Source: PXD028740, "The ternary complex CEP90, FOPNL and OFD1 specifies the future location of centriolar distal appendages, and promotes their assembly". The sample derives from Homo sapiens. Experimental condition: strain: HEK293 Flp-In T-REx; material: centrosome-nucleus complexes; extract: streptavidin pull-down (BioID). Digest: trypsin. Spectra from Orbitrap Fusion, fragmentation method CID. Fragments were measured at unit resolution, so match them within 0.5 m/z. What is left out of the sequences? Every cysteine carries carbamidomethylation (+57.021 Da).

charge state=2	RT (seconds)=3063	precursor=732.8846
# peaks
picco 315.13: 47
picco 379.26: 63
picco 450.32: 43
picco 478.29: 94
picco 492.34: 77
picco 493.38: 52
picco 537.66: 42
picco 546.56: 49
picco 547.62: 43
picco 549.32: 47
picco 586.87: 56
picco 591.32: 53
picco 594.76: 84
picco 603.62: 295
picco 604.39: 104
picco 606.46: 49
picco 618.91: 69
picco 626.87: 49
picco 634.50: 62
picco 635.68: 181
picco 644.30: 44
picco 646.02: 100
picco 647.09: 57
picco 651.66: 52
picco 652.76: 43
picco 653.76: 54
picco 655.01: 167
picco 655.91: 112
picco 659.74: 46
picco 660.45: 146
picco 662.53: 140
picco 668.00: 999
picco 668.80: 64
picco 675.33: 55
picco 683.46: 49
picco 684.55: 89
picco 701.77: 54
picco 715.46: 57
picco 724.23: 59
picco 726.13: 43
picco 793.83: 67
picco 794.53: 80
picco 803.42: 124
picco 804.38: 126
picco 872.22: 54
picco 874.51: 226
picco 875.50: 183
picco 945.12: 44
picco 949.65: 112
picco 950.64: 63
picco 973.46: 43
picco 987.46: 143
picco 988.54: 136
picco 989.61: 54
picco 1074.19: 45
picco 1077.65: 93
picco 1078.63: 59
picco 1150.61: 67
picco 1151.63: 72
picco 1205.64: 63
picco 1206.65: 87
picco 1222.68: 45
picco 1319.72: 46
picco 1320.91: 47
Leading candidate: IHQIGPGM[Oxidation]VQQIQ (70%) / IHQIGP[Oxidation]GMVQQIQ (30%)
Same sequence; the site is what is uncertain.
Source protein: DnaJ homolog subfamily A member 1 (DNAJA1, P31689)
Position in protein: 162-174
Taxon: Homo sapiens
Marked peaks for the first candidate:
973.46 y9
379.26 b3
492.34 b4
549.32 b5
949.65 b9
1077.65 b10
1205.64 b11
603.62 b11^2
950.64 b9 iso1
1078.63 b10 iso1